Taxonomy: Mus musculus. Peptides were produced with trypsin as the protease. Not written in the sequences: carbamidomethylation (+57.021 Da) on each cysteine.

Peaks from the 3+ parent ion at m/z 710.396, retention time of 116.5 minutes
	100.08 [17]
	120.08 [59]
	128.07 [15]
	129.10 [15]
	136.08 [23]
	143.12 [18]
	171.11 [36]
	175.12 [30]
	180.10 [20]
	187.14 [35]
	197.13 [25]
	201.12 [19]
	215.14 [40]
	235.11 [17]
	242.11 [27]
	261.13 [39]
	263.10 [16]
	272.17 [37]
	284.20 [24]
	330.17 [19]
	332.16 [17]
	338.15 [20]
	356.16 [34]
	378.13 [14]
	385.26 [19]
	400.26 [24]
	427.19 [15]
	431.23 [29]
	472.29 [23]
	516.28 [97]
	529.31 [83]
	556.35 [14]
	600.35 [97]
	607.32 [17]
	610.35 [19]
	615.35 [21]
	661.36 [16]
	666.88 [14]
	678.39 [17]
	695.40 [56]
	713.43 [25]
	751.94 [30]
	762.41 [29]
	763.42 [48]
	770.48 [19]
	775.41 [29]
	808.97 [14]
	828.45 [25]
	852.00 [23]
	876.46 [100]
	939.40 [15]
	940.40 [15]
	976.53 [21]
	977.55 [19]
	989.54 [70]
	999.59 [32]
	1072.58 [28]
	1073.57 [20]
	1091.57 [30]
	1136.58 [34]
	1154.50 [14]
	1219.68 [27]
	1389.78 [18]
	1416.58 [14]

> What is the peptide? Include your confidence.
{"(+27.99)-VNNASLIGLGYTQTLRPGVK": "probable"}

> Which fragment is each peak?
100.08 a1, 128.07 b1, 129.10 y1-H2O, 136.08 imm(Y), 242.11 b2, 284.20 internal LIG, 338.15 b3-H2O, 356.16 b3, 400.26 y4, 427.19 b4, 556.35 y5, 610.35 y11²⁺, 666.88 y12²⁺, 695.40 y13²⁺, 751.94 y14²⁺, 770.48 y7, 852.00 y16²⁺, 999.59 y9, 1219.68 y11, 1389.78 y13

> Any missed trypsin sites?
None.

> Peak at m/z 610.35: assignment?
m/z 610.35 = y11²⁺; the last 11 residues (GYTQTLRPGVK), charge 2+.

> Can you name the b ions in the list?
b1, b2, b3 and b4.